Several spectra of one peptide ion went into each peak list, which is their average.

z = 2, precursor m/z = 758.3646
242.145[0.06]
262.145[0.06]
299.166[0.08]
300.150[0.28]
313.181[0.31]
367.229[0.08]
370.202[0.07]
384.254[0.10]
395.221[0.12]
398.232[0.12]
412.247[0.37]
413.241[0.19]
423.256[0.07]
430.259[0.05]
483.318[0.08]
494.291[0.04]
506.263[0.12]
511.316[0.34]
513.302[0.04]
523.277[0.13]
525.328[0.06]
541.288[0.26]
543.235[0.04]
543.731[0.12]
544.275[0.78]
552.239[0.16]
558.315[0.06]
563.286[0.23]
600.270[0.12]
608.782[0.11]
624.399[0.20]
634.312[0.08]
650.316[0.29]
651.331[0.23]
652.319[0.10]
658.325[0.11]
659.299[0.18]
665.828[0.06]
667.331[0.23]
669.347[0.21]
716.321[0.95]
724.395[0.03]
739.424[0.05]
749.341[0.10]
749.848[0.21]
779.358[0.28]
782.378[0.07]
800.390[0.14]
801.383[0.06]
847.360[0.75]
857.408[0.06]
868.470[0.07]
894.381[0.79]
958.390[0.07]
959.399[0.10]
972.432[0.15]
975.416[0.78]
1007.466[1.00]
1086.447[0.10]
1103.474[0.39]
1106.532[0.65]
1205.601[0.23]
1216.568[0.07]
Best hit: EGLLQQMGDPNASR
Reliability: 99%
Modified residues: none
Formula: C61H102N20O23S
Theoretical neutral mass: 1514.7147 Da
Explained intensity: 55%
Bonds covered: 8 of 13
Stretches of unproven order: E1-L3, P10-A12, S13-R14
Annotated peaks: 242.15 int(LQ), 262.15 y2, 300.15 b3, 370.20 int(LQQ), 395.22 b4-H2O, 412.25 int(GLLQ), 513.30 a5, 523.28 b5-H2O, 541.29 b5, 543.24 y10-H2O++, 543.73 y10-NH3++, 544.28 y5, 552.24 y10++, 600.27 y11-NH3++, 608.78 y11++, 651.33 b6-H2O, 652.32 b6-NH3, 659.30 y6, 669.35 b6, 716.32 y7, 749.34 precursor-H2O++, 749.85 precursor-NH3++, 782.38 b7-H2O, 800.39 b7, 801.38 b7 13C, 847.36 y8, 857.41 b8, 958.39 y9-NH3, 972.43 b9, 975.42 y9, 1086.45 y10-NH3, 1103.47 y10, 1216.57 y11

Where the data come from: Organism of origin: Zea mays. Fragmentation used: CID.